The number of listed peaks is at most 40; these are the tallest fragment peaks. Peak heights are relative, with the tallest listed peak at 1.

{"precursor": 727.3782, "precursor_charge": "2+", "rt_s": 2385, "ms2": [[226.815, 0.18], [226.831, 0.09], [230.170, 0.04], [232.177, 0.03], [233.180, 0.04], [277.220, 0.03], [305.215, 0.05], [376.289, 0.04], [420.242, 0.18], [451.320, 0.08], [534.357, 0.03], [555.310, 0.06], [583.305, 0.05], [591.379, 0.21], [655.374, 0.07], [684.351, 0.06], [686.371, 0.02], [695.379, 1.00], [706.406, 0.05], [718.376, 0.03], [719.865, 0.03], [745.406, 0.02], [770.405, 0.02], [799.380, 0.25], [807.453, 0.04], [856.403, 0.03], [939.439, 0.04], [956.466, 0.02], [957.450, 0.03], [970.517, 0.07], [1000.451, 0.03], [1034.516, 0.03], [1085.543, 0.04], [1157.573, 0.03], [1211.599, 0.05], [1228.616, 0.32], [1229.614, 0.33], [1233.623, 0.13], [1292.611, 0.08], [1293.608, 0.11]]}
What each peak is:
m/z 451.320: y1 +K[TMTpro]
m/z 655.374: y3 +GM[Oxidation]
m/z 770.405: y4 +D
m/z 1034.516: y6 +YT
m/z 420.242: b1 +[TMTpro]-D
m/z 583.305: b2 +Y
m/z 684.351: b3 +T
m/z 799.380: b4 +D
m/z 856.403: b5 +G
m/z 534.357: y2-CH4SO
m/z 591.379: y3-CH4SO
m/z 706.406: y4-CH4SO
m/z 807.453: y5-CH4SO
m/z 970.517: y6-CH4SO
m/z 939.439: b6-CH4SO
m/z 555.310: a2
m/z 695.379: p-CH4SO++
m/z 718.376: p-H2O++
m/z 305.215: cleaved tag
First choice: [TMTpro]-DYTDGM[Oxidation]K[TMTpro] [99%]
Bond coverage: 6 of 6; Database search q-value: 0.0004

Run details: Proteins were cut into peptides with trypsin. MS used: Orbitrap Fusion Lumos.